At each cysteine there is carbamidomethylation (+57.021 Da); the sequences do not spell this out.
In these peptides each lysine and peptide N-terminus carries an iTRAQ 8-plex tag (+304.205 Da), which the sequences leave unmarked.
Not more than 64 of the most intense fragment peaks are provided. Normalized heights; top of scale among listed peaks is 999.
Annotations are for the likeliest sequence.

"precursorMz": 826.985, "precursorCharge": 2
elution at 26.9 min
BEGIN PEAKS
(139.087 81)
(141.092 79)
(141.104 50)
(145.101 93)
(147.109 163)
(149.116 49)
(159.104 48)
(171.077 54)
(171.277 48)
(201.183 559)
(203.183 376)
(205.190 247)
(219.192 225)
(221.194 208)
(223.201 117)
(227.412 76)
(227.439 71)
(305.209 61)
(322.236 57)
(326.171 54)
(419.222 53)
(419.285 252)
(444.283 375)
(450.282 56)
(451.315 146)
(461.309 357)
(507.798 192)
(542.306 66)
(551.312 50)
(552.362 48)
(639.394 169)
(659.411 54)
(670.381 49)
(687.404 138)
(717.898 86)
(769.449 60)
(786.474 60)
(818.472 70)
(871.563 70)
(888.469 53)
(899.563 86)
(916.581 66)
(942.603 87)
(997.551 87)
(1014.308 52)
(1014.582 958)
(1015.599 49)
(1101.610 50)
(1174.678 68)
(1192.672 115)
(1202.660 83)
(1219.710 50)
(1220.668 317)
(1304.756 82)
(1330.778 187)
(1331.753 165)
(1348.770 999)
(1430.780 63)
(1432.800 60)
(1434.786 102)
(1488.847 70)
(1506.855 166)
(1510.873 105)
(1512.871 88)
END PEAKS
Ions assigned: 451.32 (y1 +K) | 552.36 (y2 +T) | 639.39 (y3 +S) | 1192.67 (y8) | 461.31 (b1 +R) | 687.40 (b3 +PE) | 786.47 (b4 +V) | 899.56 (b5 +L) | 450.28 (b5^2) | 1014.58 (b6 +D) | 507.80 (b6^2) | 1101.61 (b7 +S) | 551.31 (b7^2) | 1202.66 (b8 +T) | 670.38 (b3-17) | 769.45 (b4-17) | 997.55 (b6-17) | 542.31 (b7-18^2) | 659.41 (a3) | 871.56 (a5) | 818.47 (precursor-17^2) | 326.17 (internal PEV) | 305.21 (whole tag)
Rank 1: RPEVLDSTK
Reliability: near certain, 99%
Other candidates: none close
Modifications: only the fixed ones
Formula: C58[13C]14H125N19[15N]2O22
Intensity explained: 33%
Bonds covered: 7 of 8
Observed mass: 1651.955 Da
Residues the ladder does not order: P2-E3

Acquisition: Material from Capra hircus was analysed. Sample conditions: strain: Anhui white goat; material: ovary; itraq mix: prepubertal and pubertal ovaries. enzyme=trypsin. For these measurements the instrument was Q Exactive HF.